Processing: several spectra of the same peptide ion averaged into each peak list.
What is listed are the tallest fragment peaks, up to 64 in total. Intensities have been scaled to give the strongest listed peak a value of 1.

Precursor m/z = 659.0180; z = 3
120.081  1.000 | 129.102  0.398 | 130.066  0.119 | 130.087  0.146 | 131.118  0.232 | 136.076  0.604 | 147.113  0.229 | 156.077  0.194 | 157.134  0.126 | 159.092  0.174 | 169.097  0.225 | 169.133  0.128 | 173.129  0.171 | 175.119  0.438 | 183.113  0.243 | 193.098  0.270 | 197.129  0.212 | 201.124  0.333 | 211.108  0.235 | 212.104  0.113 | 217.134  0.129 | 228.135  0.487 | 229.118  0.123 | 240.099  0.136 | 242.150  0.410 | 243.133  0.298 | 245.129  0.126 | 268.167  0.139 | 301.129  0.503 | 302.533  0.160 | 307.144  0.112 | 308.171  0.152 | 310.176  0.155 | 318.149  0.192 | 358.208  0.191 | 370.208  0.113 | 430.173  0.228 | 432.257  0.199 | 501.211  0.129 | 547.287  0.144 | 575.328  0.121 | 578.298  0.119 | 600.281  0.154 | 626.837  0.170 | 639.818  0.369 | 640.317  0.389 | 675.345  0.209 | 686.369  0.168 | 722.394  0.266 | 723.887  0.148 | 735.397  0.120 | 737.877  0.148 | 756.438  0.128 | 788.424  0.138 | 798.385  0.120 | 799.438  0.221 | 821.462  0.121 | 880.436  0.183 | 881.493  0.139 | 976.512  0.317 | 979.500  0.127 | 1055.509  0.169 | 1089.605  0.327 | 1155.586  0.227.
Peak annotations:
- imm Y, 136.076
- y2-H2O, 242.150
- y2-NH3, 243.133
- b2, 301.129
- y3-H2O, 370.208
- b3, 430.173
- b4, 501.211
- b5, 600.281
- b11^2+, 639.818
- b11^2+ M+1, 640.317
- b13^2+, 737.877
Candidate sequences: {"YHEAVLQSVHNPVLQQL": "good"}
Intensity explained: 23%
Cleavages seen: 6 of 16
Protein: Galactonate operon transcriptional repressor (dgoR, P31460)
Organism: Escherichia coli
Order not fixed by the main ion series: Y1-H2, L6-N11, P12-V13, L14-L17

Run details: Species: Escherichia coli. Spectra were acquired by HCD fragmentation.